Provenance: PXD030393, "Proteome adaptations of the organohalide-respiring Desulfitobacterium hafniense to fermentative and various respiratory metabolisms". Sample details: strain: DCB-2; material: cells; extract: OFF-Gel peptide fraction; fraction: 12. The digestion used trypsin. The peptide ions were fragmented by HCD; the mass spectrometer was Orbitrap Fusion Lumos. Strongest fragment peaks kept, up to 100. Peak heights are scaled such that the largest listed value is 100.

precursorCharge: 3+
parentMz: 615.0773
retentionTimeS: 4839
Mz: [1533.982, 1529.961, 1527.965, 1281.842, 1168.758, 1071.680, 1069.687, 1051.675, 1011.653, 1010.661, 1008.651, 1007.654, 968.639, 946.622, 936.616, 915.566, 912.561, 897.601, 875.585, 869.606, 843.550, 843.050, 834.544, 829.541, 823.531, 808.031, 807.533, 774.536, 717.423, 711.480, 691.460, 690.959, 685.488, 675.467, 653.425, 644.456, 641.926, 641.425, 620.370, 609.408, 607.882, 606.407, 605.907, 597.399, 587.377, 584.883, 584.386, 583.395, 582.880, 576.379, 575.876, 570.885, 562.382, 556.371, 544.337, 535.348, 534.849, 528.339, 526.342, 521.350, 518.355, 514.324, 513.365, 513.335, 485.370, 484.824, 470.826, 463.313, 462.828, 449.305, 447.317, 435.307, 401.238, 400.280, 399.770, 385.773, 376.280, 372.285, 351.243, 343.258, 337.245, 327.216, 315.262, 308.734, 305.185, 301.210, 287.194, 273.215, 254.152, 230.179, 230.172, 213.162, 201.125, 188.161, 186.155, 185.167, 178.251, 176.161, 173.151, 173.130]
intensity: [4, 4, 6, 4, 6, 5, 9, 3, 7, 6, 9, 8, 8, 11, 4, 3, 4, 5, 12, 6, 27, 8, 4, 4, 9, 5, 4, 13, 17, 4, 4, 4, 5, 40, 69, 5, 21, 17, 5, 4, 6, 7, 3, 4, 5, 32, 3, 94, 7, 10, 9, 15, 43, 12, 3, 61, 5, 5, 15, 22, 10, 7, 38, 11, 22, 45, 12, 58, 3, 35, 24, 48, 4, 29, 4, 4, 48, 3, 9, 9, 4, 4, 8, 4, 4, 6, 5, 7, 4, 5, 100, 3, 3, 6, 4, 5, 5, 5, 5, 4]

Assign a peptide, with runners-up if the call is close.
(+229.16)-GK(+229.16)GPVATVLVSK(+229.16)
Confidence: 99%

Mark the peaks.
230.17: tag ion, 254.15: GPV internal, 287.19: b1, 351.24: b3²⁺, 376.28: y1, 399.77: b4²⁺, 449.31: b5²⁺, 463.31: y2, 484.82: b6²⁺, 526.34: b7-H2O²⁺, 535.35: b7²⁺, 562.38: y3, 575.88: b8-H2O²⁺, 576.38: b8-H2O²⁺ iso1, 584.88: b8²⁺, 609.41: p-NH3³⁺, 641.43: b9²⁺, 641.93: b9²⁺ iso1, 644.46: b2, 675.47: y4, 690.96: b10²⁺, 691.46: b10²⁺ iso1, 774.54: y5, 869.61: a5, 875.59: y6, 897.60: b5, 946.62: y7, 968.64: b6, 1051.68: b7-H2O, 1069.69: b7, 1168.76: b8, 1281.84: b9